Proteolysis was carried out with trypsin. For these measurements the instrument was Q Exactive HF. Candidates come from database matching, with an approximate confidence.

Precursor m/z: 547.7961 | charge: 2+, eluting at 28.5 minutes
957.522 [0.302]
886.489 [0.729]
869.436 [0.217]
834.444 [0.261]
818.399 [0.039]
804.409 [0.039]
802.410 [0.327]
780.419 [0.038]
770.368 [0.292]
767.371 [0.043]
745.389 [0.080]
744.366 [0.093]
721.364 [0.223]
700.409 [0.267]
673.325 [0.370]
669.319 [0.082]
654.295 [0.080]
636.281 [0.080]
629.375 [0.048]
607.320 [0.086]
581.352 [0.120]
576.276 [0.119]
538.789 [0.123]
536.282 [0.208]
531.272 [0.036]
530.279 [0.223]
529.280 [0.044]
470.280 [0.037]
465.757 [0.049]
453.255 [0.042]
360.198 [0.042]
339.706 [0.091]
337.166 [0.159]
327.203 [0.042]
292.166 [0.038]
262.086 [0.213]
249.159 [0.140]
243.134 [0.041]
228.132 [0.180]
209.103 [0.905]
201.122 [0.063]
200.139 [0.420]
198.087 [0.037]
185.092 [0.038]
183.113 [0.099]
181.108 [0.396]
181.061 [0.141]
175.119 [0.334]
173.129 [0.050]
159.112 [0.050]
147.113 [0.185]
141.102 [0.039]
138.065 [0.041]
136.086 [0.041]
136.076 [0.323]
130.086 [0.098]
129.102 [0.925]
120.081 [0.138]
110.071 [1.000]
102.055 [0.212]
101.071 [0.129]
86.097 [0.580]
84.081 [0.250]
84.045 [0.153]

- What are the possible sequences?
  HAWANQIVR, 99%

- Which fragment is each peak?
  84.045 immonium Q-NH3 | 86.097 immonium L/I | 101.071 immonium Q | 110.071 immonium H | 175.119 y1 | 181.108 a2 | 209.103 b2 | 538.789 prec-H2O^2 | 629.375 y5 | 700.409 y6 | 886.489 y7 | 957.522 y8
Further peaks fit a co-eluting peptide: NLVTGSTNYK (2+), giving 147.113 y1 | 228.132 b2 | 327.203 b3 | 669.319 y6 | 770.368 y7 | 869.436 y8